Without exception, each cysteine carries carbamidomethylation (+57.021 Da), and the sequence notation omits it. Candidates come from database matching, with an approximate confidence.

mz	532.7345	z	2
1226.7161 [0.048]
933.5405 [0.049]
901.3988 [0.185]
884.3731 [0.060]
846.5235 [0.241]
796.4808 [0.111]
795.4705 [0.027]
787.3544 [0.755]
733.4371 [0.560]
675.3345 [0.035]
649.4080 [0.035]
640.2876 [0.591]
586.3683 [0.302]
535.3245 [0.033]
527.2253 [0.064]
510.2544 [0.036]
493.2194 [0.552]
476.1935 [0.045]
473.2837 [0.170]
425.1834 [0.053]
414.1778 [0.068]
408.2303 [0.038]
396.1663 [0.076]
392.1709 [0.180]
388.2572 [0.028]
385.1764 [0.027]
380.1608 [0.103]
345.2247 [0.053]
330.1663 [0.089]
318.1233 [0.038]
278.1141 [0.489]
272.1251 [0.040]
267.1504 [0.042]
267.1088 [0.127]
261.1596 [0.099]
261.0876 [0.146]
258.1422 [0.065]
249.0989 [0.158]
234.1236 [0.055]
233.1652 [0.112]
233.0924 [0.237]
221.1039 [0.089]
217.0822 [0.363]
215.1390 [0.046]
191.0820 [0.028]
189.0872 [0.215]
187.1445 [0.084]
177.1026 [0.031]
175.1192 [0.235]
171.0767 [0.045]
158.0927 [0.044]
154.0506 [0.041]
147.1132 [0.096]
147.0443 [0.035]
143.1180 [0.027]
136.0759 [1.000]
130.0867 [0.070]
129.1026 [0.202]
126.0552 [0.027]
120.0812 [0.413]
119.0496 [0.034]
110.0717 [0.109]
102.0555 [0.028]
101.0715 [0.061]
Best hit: YNFFTGCR
Confidence in the match: very high, 99%
Other candidates: none found
Formula: C48H65N13O13S; Calculated mass: 1063.4546 Da; Precursor mass error: -0.1 ppm; Explained intensity: 50%; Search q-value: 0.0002; Source protein: T-complex protein 1 subunit eta (Tb09.211.2570, Q38DP9); Taxon: Trypanosoma brucei; Measured neutral mass: 1063.454 Da
Ions assigned: 136.08 [Imm-Y], 787.35 [y6], 640.29 [y5], 493.22 [y4], 278.11 [b2], 120.08 [Imm-F], 175.12 [y1], 901.40 [y7], 392.17 [y3], 261.09 [b2-NH3], 884.37 [y7-NH3], 425.18 [b3], 476.19 [y4-NH3], 158.09 [y1-NH3], 318.12 [y2-NH3], 385.18 [y6-H2O^2]

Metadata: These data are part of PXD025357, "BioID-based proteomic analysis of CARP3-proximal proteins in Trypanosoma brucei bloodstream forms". Sample origin: Trypanosoma brucei. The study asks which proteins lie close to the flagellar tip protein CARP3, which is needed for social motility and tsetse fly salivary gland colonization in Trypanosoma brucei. Recorded for this sample: material: cells; time: bloodstream form. Digestion: trypsin. Instrument of acquisition: Q Exactive. The software merged each recognised isotope cluster into one peak at charge 1.